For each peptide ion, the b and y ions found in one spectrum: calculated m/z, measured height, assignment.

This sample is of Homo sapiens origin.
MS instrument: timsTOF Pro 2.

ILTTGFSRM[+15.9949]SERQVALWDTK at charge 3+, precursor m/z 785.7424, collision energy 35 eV
248.160 689 y2
363.187 626 y3
549.267 145 y4
662.351 430 y5
733.388 272 y6
740.367 999 y12++
762.385 582 b13++
847.438 563 b15++
903.980 480 b16++
997.020 594 b17++
1014.502 512 y17++
1023.529 449 b9
1054.533 860 b18++
1065.026 822 y18++
1105.057 228 b19++

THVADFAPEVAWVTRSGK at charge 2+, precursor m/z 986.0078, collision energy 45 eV
239.114 999 b2
338.182 674 b3
409.219 712 b4
447.267 637 y4
524.246 393 b5
647.383 705 y6
671.315 481 b6
742.352 974 b7
833.463 575 y7
1138.553 450 b11
1229.664 718 y11
1300.701 356 y12
1633.833 705 y15

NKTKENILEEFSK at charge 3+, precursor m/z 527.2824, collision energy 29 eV
243.145 440 b2
344.193 373 b3
358.190 466 b6++
381.213 29 y3
414.732 270 b7++
471.274 382 b8++
472.288 283 b4
510.256 357 y4
535.796 273 b9++
600.317 600 b10++
601.330 260 b5
639.298 514 y5
669.351 999 y11++
715.373 392 b6
717.367 257 b12++
733.398 376 y12++
752.383 768 y6
828.457 39 b7
865.467 276 y7
941.541 231 b8
979.509 173 y8

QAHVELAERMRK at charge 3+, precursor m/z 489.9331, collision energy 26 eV
337.162 726 b3
395.721 463 y6++
434.254 439 y3
452.263 551 y7++
516.785 838 y8++
565.273 580 b5
566.319 668 y9++
634.848 999 y10++
661.343 409 b11++
670.367 536 y11++

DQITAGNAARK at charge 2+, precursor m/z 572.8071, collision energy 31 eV
244.093 999 b2
303.214 414 y2
357.177 221 b3
458.225 442 b4
559.331 479 y5
616.353 474 y6
687.390 304 y7
788.437 442 y8
901.521 511 y9

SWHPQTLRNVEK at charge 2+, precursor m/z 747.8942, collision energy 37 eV
274.119 999 b2
276.155 817 y2
411.178 999 b3
737.337 104 b6
758.452 582 y6
850.421 565 b7
987.558 434 y8
1084.611 556 y9
1221.670 634 y10

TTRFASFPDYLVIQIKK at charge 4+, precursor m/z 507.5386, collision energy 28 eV
275.208 263 y2
359.204 254 b3
388.292 354 y3
502.829 531 y8++
506.272 300 b4
516.350 490 y4
560.342 372 y9++
577.309 645 b5
608.869 999 y10++
629.434 481 y5
664.341 781 b6
728.503 500 y6
756.398 218 b13++
811.410 354 b7
841.587 322 y7
1004.650 359 y8
1023.489 318 b9
1119.677 141 y9
1186.553 386 b10
1216.730 295 y10
1299.637 281 b11

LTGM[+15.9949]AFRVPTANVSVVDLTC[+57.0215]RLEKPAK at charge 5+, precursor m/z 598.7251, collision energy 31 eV
215.139 72 b2
218.150 54 y2
272.160 78 b3
315.203 227 y3
397.205 112 b7++
419.196 96 b4
421.266 6 y7++
443.298 147 y4
446.739 113 b8++
490.233 87 b5
495.266 91 b9++
501.282 170 y8++
545.789 325 b10++
551.805 219 y9++
572.340 28 y5
581.308 276 b11++
608.348 252 y10++
637.301 33 b6
638.329 231 b12++
665.861 539 y11++
685.424 69 y6
687.864 289 b13++
715.395 999 y12++
731.380 127 b14++
764.929 287 y13++
780.914 50 b15++
793.403 129 b7
808.445 201 y14++
830.448 50 b16++
841.525 32 y7
857.980 99 y15++
892.471 203 b8
915.001 120 y16++
950.520 63 y17++
989.524 30 b9
1001.044 30 y18++
1001.556 54 y8
1049.570 92 y19++
1090.571 36 b10
1102.604 63 y9
1161.609 83 b11
1215.688 36 y10
1275.651 44 b12
1330.715 25 y11
1374.720 27 b13
1429.783 46 y12
1615.884 6 y14

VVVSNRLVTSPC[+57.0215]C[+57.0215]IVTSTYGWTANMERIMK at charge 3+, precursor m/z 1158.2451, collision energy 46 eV
391.237 550 y3
547.338 923 y4
668.829 728 y11++
750.360 618 y12++
768.473 643 b7
793.413 779 b14++
800.884 618 y13++
842.947 770 b15++
844.400 406 y14++
867.541 483 b8
893.471 660 b16++
894.924 593 y15++
921.464 203 y7
944.458 982 y16++
992.502 491 y8
1055.621 762 b10
1161.031 322 y19++
1241.117 542 b22++
1336.650 229 y11
1353.131 999 y23++
1499.713 229 y12
1585.819 186 b14
1598.291 474 b28++